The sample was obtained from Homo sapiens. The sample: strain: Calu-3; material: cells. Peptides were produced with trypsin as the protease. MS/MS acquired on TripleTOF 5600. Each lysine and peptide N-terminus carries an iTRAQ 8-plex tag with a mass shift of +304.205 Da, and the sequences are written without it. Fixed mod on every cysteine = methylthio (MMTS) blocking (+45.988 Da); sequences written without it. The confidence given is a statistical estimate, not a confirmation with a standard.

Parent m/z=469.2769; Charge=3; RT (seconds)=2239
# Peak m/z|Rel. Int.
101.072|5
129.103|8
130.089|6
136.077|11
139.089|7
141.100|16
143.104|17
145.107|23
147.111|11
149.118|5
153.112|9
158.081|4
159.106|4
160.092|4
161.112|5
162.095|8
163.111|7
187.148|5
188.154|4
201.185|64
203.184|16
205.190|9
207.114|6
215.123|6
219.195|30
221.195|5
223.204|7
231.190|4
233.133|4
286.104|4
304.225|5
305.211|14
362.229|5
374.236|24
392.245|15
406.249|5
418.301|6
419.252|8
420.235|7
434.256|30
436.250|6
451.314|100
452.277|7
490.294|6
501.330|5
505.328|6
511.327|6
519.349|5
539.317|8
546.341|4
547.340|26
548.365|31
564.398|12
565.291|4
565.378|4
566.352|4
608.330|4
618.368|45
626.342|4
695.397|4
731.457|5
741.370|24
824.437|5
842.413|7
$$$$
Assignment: SFSDTLK (98%)
Mods: only the fixed ones
Precursor error: +1.0 ppm
Matched intensity: 28%
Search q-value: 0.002
From protein: Programmed cell death protein 10 (PDCD10, Q9BUL8)
Ion assignments: 305.211 [intact tag] | 392.245 [b(1)] | 434.256 [y(5)++] | 451.314 [y(1)] | 539.317 [b(2)] | 564.398 [y(2)] | 608.330 [b(3)-H2O] | 626.342 [b(3)] | 741.370 [b(4)] | 842.413 [b(5)]